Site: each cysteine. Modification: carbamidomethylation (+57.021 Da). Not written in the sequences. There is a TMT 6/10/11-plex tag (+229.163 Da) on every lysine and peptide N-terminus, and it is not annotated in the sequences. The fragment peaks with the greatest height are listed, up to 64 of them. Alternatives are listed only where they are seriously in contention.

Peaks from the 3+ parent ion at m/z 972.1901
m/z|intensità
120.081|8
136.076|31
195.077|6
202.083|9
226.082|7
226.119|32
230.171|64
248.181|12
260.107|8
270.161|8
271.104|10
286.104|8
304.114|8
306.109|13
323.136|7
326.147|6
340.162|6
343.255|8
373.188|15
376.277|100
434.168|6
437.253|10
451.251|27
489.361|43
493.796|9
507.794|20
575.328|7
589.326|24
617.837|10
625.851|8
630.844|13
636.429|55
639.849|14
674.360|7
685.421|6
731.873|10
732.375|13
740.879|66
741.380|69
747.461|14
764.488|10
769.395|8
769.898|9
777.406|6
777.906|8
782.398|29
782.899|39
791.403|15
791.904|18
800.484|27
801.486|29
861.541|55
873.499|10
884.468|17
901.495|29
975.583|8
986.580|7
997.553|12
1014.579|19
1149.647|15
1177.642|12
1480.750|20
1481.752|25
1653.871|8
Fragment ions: 376.277 y(1)+, 489.361 y(2)+, 636.429 y(3)+, 764.488 y(4)+, 861.541 y(5)+, 975.583 y(6)+, 343.255 b(1)+, 685.421 b(4)+, 901.495 b(6)+, 451.251 b(6)++, 1014.579 b(7)+, 507.794 b(7)++, 1177.642 b(8)+, 589.326 b(8)++, 639.849 b(9)++, 1480.750 b(11)+, 740.879 b(11)++, 791.403 b(12)++, 747.461 y(4)-NH3+, 884.468 b(6)-NH3+, 997.553 b(7)-NH3+, 630.844 b(9)-H2O++, 674.360 b(10)-H2O++, 731.873 b(11)-H2O++, 782.398 b(12)-H2O++, 873.499 a(6)+, 986.580 a(7)+, 1149.647 a(8)+, 226.119 internal-PQ, 260.107 internal-MQ, 286.104 internal-TSD-H2O, 304.114 internal-TSD, 340.162 internal-QNP, 373.188 internal-PQF, 120.081 Imm-F, 136.076 Imm-Y, 230.171 whole tag, 732.375 b(11)-H2O++ isotope, 741.380 b(11)++ isotope, 782.899 b(12)-H2O++ isotope, 791.904 b(12)++ isotope, 1481.752 b(11)+ isotope
Peptide call: IRGESELYTSDTVMQNPQFIK (prob. 99%)
PTMs: only the fixed ones
Formula: C123[13C]8H210N30[15N]2O40S
Monoisotopic mass: 2913.5312 Da
Mass error: +5.9 ppm
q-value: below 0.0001
Organism: Mus musculus
Observed mass: 2913.548 Da

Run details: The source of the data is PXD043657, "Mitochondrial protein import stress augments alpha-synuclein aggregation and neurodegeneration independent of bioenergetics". The sample originates from Mus musculus. Triton X-100 insoluble spinal cord fraction, EasyPep trypsin/Lys-C digestion, TMT labelling, pooled, high-pH reversed-phase fractionation into 8 fractions, 135 min nanoLC gradient, Orbitrap Fusion Lumos, MS2 at 50k resolution. Sample conditions: material: spinal cord, Triton X-100 insoluble fraction; extract: 0.5% Triton X-100 insoluble fraction. Cleavage enzyme: trypsin. Spectra were acquired on Orbitrap Fusion Lumos.